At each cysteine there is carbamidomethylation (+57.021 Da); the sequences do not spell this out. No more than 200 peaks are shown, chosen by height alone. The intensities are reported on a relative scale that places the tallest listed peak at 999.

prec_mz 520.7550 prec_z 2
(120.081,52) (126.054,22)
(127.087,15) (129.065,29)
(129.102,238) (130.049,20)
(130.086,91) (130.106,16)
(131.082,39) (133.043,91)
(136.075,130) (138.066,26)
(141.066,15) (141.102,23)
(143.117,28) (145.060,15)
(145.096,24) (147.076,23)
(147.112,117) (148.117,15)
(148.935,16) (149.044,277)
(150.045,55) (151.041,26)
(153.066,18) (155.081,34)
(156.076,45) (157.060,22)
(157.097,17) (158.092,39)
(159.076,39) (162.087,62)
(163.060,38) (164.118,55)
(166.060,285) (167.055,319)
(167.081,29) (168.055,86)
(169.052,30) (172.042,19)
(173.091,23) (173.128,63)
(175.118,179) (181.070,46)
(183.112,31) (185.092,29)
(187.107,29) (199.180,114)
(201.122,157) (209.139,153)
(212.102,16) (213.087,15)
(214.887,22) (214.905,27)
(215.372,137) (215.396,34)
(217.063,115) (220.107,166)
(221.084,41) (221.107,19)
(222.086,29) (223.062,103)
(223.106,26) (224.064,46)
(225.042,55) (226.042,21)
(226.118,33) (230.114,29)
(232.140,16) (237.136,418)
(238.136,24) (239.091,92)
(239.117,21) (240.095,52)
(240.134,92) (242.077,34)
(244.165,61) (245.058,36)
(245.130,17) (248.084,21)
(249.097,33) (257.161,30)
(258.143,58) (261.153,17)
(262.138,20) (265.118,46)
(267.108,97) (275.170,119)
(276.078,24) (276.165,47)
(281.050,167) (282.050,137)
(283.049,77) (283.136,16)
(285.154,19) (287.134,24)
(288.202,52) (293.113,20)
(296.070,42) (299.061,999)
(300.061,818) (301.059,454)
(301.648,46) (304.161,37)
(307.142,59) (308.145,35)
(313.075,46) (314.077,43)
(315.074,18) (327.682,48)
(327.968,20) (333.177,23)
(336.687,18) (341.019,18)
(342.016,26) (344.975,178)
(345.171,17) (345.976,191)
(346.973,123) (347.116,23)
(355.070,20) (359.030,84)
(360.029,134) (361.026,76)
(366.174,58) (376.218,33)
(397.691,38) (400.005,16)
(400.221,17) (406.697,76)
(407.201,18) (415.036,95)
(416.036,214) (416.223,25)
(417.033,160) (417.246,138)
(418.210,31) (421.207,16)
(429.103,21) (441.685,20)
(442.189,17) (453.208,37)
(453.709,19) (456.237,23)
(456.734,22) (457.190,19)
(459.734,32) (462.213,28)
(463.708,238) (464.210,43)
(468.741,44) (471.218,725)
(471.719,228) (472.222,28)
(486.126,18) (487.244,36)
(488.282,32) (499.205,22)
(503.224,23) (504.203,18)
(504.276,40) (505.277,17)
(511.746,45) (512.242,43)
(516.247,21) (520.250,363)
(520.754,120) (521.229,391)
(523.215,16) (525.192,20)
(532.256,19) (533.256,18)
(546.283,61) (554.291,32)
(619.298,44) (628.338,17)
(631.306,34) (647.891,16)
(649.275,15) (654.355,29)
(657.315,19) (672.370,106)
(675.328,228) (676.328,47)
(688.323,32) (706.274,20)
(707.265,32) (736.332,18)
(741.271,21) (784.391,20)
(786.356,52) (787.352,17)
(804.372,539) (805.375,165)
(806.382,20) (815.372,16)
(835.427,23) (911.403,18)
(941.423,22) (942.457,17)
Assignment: VHEEEIRE, 0.99
PTMs: none; Elemental formula: C43H69N13O17; Share of listed intensity explained: 21%; Bond coverage: 6 of 7; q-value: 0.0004; Protein: Desmin (Des, P31001); Taxon: Mus musculus; Residues whose order the peaks leave open: R7-E8
Peak labels:
- y1-18, 130.049
- a2, 209.139
- b2, 237.136
- b2 isotope, 238.136
- y2-17, 287.134
- y2, 304.161
- b3, 366.174
- y3-17, 400.221
- y3, 417.246
- y7-18(2+), 462.213
- y7(2+), 471.218
- y7(2+) isotope, 471.719
- y7(2+) 2nd isotope, 472.222
- parent-18(2+), 511.746
- parent(2+), 520.754
- internal HEEE, 525.192
- y4, 546.283
- y5-18, 657.315
- y5, 675.328
- y5 isotope, 676.328
- y6-18, 786.356
- y6-18 isotope, 787.352
- y6, 804.372
- y6 isotope, 805.375
- y6 2nd isotope, 806.382
- y7, 941.423

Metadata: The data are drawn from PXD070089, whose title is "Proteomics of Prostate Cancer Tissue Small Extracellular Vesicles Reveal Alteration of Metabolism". Sample: Mus musculus. Sample details: material: prostate tissue small extracellular vesicles; extract: ultracentrifugation with iodixanol density cushion. The digesting enzyme was trypsin. How were the spectra acquired? On Q Exactive HF, using HCD.